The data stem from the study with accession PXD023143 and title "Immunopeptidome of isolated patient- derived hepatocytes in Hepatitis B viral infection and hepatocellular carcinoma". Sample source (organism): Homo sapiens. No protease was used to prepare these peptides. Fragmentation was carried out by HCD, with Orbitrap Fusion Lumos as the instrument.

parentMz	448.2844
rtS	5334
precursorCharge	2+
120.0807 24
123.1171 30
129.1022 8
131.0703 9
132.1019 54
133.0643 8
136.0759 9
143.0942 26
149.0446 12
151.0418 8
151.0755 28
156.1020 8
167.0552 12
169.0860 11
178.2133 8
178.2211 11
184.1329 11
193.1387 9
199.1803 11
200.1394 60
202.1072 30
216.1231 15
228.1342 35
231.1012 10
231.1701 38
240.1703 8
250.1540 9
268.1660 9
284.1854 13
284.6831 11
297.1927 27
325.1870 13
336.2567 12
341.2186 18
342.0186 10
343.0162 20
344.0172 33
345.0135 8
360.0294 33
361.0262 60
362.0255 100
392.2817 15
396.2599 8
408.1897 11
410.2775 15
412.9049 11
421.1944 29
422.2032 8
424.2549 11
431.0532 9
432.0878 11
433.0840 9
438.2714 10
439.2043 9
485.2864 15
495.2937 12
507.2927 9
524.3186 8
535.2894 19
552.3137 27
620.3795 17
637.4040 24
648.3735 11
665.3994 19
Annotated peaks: 132.10 [y1]; 200.14 [a2]; 228.13 [b2]; 231.17 [y2]; 268.17 [int IGP]; 325.19 [int IGPG]; 341.22 [b3]; 495.29 [b5]; 524.32 [a6]; 535.29 [b6-NH3]; 552.31 [b6]; 637.40 [a7]; 648.37 [b7-NH3]; 665.40 [b7]
Possible sequences:
1) NIIGPGIVL: firm, 99%
Modified residues: none | Molecular formula: C42H74N10O11 | Mass error: +0.4 ppm | Matched intensity: 29% | Backbone bonds with an ion: 6 of 8 | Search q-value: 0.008 | Taxon: Homo sapiens | Residues the ladder does not order: N1-I2, G4-P5